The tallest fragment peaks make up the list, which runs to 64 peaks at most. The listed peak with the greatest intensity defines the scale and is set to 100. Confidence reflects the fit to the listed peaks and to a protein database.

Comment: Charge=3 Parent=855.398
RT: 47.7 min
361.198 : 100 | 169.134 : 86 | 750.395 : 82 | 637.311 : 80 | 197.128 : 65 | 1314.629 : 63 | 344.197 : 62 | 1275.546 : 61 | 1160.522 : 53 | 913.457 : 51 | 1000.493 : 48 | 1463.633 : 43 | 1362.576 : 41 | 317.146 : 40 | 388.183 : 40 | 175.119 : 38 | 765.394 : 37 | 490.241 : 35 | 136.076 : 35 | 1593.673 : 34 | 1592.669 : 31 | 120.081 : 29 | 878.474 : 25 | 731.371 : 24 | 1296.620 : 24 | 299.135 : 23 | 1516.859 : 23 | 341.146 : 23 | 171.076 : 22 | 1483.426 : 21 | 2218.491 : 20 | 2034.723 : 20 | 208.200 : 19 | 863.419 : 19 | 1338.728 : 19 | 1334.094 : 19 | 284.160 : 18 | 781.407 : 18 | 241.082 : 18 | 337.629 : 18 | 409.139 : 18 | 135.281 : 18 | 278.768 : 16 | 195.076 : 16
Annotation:
imm F 120.081
imm Y 136.076
internal PV-CO 169.134
b2-H2O 171.076
y1 175.119
internal PV 197.128
b3-H2O 299.135
b3 317.146
internal PVF 344.197
y2 361.198
b4 388.183
y3 490.241
y4 637.311
b7 731.371
y5 750.395
y6 913.457
y7 1000.493
y8 1160.522
y9 1275.546
y10 1362.576
y11 1463.633
y12 1592.669
y12 iso1 1593.673
Suggested sequence: STQAPVFLQETSDC(+57.02)SYLFEWR
Assignment confidence: 99%
Mods: carbamidomethylation on C14; Molecular formula: C115H166N28O37S; Cleavages seen: 15 of 20; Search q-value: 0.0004; Neutral mass: 2563.172 Da

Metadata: The sample was digested using trypsin. The mass spectrometer was Q Exactive.